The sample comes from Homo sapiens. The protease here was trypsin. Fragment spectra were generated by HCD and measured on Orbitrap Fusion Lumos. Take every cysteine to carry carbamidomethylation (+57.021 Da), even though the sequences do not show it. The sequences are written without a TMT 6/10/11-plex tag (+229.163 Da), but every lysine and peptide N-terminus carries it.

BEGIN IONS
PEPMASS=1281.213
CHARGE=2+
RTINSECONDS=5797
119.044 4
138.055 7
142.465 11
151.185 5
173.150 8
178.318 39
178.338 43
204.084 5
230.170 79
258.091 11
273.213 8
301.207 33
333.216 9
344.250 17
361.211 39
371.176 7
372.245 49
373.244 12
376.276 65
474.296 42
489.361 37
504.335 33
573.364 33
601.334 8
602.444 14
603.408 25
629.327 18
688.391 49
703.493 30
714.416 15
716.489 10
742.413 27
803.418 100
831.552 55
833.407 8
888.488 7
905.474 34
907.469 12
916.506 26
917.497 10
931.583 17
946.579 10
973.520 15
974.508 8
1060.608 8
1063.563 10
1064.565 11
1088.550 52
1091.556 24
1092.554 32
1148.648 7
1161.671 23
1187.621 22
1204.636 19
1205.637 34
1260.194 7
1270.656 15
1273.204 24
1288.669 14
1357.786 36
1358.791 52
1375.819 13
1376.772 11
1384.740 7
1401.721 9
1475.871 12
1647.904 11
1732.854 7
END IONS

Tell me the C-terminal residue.
K, that is, lysine.

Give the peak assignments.
376.276: y1, 504.335: y2, 603.408: y3, 716.489: y4, 931.583: y6, 1357.786: y10, 301.207: b1, 372.245: b2, 629.327: b4, 742.413: b5, 905.474: b6, 1091.556: b7, 1204.636: b8, 273.213: a1, 344.250: a2, 601.334: a4, 714.416: a5, 1063.563: a7, 371.176: int. PCI, 833.407: int. PCIYWL, 230.170: whole tag, 1064.565: a7+i, 1092.554: b7+i, 1358.791: y10+i

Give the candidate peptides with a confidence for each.
AAPCIYWLPLTDSQIVQK
Estimated probability: 99%
Further peaks fit a co-eluting peptide: MLVDDIGDVTITNDGATILK, 2+, precursor 1281.71. Ions: 474.296: b2, 489.361: y2, 573.364: b3, 602.444: y3, 688.391: b4, 703.493: y4, 803.418: b5, 831.552: y6, 916.506: b6, 946.579: y7, 973.520: b7, 1088.550: b8, 1161.671: y9, 1187.621: b9, 1288.669: b10